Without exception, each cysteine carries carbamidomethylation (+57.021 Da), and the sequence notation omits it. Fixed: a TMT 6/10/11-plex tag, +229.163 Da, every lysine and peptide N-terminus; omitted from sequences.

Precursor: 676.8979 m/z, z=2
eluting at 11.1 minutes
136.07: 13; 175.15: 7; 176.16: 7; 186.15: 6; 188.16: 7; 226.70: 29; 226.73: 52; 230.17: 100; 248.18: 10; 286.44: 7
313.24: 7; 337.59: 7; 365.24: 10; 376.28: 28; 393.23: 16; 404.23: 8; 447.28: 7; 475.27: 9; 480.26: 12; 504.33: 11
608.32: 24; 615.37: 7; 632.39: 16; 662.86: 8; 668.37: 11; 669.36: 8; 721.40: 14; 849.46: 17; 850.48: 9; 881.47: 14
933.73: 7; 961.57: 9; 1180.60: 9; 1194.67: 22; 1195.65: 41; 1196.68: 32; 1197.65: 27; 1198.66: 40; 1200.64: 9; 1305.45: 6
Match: YSQLQQK, near certain
Chemical formula: C55[13C]8H103N13[15N]2O17; Calculated mass: 1351.7865 Da; Precursor mass error: -3.9 ppm; Share of listed intensity explained: 42%; Bonds covered: 6 of 6; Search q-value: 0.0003; Neutral mass: 1351.781 Da; Order not shown by the fragments: none
What each peak is:
ion	m/z
cleaved tag	230.17
y1	376.28
b3	608.32
b5	849.46
y3	632.39
b1	393.23
b4	721.40
immonium Y	136.07
b2	480.26
prec-NH3 2+	668.37
y2	504.33
a1	365.24
b5 13C	850.48
y3-NH3	615.37

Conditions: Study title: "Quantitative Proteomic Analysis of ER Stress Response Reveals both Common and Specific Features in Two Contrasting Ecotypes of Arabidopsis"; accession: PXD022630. The material is from Arabidopsis thaliana. Conditions of this sample: material: whole seedlings. Digestion enzyme: trypsin. Note that the data were acquired on Q Exactive with HCD fragmentation.